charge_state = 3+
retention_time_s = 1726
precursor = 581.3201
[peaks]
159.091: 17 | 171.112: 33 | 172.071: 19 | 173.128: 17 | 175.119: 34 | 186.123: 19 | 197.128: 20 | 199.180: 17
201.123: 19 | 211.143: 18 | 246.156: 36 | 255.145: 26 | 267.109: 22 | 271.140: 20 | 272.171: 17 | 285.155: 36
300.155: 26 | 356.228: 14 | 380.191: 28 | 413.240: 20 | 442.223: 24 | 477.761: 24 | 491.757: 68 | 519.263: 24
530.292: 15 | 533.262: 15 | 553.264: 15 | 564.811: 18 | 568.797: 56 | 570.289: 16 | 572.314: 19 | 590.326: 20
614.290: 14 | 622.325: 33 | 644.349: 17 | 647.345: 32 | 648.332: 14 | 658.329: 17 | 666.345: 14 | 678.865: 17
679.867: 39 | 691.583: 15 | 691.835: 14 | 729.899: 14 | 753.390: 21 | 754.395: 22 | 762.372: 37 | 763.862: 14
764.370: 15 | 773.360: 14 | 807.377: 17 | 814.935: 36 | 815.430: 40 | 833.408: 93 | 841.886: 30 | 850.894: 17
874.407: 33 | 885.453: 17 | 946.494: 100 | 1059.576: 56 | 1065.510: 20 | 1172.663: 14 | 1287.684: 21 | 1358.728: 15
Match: IGNVADIIIADQSERK [99%]
Modifications: none; Precursor mass error: +0.8 ppm; Share of listed intensity explained: 42%; Bond coverage: 11 of 15
Interpreted peaks: {"y5": 647.345, "y6": 762.372, "y7": 833.408, "y8": 946.494, "y9": 1059.576, "y9²⁺": 530.292, "y10": 1172.663, "y11": 1287.684, "y11²⁺": 644.349, "y12": 1358.728, "y12²⁺": 679.867, "y15²⁺": 814.935, "b2": 171.112, "b3": 285.155, "b6": 570.289, "b6-NH3": 553.264, "b7-NH3": 666.345, "internal GNV": 271.140, "internal ADI": 300.155, "internal ADII": 413.240, "y15²⁺ iso1": 815.430}
Looks chimeric with: EHLPIYITDSMVGHK (3+), giving b2 267.109, b3 380.191, b5 590.326, y6 658.329, b6 753.390, y7 773.360, y8 874.407

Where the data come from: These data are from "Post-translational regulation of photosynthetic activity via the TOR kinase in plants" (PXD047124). This one is from Nicotiana benthamiana. Sample conditions: material: leaf; treatment: vehicle (DMSO). Cleavage enzyme: trypsin. Tandem mass spectra were obtained on Q Exactive by means of HCD fragmentation.